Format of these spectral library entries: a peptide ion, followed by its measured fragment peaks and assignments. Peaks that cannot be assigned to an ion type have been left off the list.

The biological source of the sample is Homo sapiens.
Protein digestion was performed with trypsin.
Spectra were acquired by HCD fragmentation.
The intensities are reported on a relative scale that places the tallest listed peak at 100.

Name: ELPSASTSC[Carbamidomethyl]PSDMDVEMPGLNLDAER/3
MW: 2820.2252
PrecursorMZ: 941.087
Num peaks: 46
102.056 2 a1
104.053 10 immonium M
133.043 4 immonium C(cam)
155.081 4 int. PG
167.082 2 int. PS-H2O
175.119 5 y1
185.092 4 int. PS
187.108 4 int. DV-CO
201.123 3 int. VE-CO
215.103 2 int. DV
215.139 5 a2
229.118 5 int. VE
238.119 5 int. PSA-H2O
243.135 3 b2
256.130 2 int. PSA
268.166 2 int. PGL
300.120 4 int. PSD
343.162 3 int. NLD
344.148 3 int. DVE
375.198 8 y3
480.248 4 b5-H2O
490.227 5 y4
492.759 52 y9²⁺
498.259 3 b5
546.186 16 int. PSDMD
558.279 10 y10²⁺
567.280 2 b6-H2O
585.288 4 b6
603.311 4 y5
645.252 4 int. PSDMDV
668.330 3 b7-H2O
717.354 11 y6
773.369 3 b8
830.441 4 y7
887.459 9 y8
915.390 5 b9-H2O
933.398 10 b9
944.929 2 y17²⁺
967.487 3 y9-NH3
984.511 100 y9
1115.551 14 y10
1244.599 14 y11
1343.650 3 y12
1478.586 6 b14
1479.588 6 b14 13C
1706.682 2 b16
Reliability: very high